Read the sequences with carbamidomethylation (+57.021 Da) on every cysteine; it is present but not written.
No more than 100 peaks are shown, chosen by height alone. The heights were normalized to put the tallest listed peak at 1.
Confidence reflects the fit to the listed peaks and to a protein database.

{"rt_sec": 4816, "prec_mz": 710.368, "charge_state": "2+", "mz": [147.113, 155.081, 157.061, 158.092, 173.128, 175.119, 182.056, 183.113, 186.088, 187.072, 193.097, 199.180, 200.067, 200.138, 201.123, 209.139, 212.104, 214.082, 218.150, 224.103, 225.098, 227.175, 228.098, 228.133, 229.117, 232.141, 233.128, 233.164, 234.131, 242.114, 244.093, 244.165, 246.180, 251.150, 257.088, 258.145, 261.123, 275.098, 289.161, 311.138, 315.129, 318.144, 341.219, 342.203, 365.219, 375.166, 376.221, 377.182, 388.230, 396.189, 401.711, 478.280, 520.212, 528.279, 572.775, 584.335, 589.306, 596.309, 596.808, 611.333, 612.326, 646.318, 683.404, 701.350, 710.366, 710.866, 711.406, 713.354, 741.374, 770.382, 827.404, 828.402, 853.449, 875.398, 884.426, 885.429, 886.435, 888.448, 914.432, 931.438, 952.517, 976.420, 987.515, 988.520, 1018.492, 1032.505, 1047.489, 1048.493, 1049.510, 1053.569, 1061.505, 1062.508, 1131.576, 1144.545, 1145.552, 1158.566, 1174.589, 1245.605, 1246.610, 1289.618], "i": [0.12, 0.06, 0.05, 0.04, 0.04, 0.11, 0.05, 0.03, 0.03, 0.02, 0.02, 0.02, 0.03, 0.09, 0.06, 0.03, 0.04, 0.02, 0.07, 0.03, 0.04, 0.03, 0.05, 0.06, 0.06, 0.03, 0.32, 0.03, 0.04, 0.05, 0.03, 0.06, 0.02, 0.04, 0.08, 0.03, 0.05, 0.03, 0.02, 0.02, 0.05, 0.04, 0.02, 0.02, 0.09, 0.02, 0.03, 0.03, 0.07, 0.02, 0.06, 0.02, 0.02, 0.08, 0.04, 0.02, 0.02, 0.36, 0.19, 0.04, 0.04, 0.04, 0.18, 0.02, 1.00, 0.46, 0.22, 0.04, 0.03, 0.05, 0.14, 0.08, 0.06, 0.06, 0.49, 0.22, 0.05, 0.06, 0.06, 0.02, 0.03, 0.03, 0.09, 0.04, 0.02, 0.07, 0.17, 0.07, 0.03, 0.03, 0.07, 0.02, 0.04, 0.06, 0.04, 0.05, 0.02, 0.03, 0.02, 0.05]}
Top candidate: IDLFEREEVGGR, probability 0.99
PTMs: none
Chemical formula: C61H98N18O21
Intensity explained: 39%
Protein's organism: Homo sapiens
Measured neutral mass: 1418.721 Da
Order taken from the database: I1-D2, F4-E5
Annotated peaks: {"710.366": "precursor^2", "710.866": "precursor^2 M+1", "596.309": "y10^2", "596.808": "y10^2 M+1", "175.119": "y1", "1061.505": "y9-NH3", "388.230": "y4", "1032.505": "b8", "201.123": "a2", "914.432": "y8-NH3", "401.711": "y7^2", "229.117": "b2", "1289.618": "y11-NH3", "646.318": "y6", "158.092": "y1-NH3", "1131.576": "b9", "1245.605": "b11", "232.141": "y2", "1246.610": "b11 M+1", "342.203": "b3", "701.350": "precursor-H2O^2", "289.161": "y3", "1062.508": "y9-NH3 M+1", "1174.589": "y10-NH3"}

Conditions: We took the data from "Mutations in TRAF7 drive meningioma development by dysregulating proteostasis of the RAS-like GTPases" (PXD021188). The material is from Homo sapiens. Digestion was done with trypsin. Instrument: Q Exactive HF.